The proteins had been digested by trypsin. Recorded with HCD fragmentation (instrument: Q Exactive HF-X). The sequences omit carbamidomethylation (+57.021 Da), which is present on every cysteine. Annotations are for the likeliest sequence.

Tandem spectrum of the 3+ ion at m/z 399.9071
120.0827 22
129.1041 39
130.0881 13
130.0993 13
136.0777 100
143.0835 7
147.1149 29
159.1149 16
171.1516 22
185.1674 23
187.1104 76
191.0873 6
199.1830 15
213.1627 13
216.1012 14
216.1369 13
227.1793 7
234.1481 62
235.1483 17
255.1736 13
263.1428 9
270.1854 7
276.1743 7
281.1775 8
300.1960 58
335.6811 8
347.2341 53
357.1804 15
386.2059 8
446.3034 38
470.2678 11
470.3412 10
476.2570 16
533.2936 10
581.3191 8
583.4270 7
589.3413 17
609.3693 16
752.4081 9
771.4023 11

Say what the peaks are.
{"147.11": "y1 +K", "234.15": "y2 +S", "347.23": "y3 +L", "446.30": "y4 +V", "609.37": "y5 +Y", "276.17": "b2 +FK", "476.26": "b4 +AE", "589.34": "b5 +I", "752.41": "b6 +Y", "129.10": "y1-H2O", "130.09": "y1-NH3", "216.14": "y2-H2O", "185.17": "internal VL-CO", "213.16": "internal VL", "235.15": "internal YV-CO", "263.14": "internal YV", "300.20": "internal VLS", "120.08": "imm F", "136.08": "imm Y"}

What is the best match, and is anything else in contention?
FKAEIYVLSK
Probability correct: 99%

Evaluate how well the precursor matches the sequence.
From the calculated m/z, 399.9008, an error of +15.8 ppm follows.

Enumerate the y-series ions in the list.
y1, y2, y3, y4 and y5.

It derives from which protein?
Elongation factor Tu (tuf, A0A2R7ZTT3, Carnobacterium divergens), residues 306 to 315; number of other genes with the same peptide: 1.